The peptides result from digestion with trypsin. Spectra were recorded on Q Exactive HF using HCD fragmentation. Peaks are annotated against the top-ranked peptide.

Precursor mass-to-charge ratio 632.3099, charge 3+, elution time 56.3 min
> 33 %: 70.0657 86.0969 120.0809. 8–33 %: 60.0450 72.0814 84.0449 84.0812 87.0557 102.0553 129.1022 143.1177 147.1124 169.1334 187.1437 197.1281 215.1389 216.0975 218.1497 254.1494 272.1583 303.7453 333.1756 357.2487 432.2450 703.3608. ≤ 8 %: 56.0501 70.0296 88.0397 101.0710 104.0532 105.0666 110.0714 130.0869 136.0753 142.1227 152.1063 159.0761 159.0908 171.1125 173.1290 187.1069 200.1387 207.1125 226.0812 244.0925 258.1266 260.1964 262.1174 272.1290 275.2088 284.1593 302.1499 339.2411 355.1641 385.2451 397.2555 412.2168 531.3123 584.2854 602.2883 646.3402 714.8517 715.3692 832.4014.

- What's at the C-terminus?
  Lysine, i.e. K.

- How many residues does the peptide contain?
  The peptide has 17 residues.

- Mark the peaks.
  147.1124 y1 | 218.1497 y2 | 333.1756 y3 | 432.2450 y4 | 531.3123 y5 | 646.3402 y6 | 703.3608 y7 | 832.4014 y8 | 200.1387 b2 | 602.2883 b5 | 715.3692 b6 | 129.1022 y1-H2O | 130.0869 y1-NH3 | 584.2854 b5-H2O | 216.0975 int NE-CO | 226.0812 int NE-H2O | 244.0925 int NE | 262.1174 int FN | 60.0450 immonium S | 72.0814 immonium V | 84.0449 immonium E-H2O | 84.0812 immonium K-NH3 | 86.0969 immonium L/I | 87.0557 immonium N | 88.0397 immonium D | 102.0553 immonium E | 120.0809 immonium F | 159.0908 immonium W

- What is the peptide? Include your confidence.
  1. KAWESLSFNEGDVVDAK (0.99)

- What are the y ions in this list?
  y1, y2, y3, y4, y5, y6, y7 and y8.

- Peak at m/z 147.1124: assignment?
  The peak at m/z 147.1124 is the ion y1, which here means the last residue (K), charge 1+.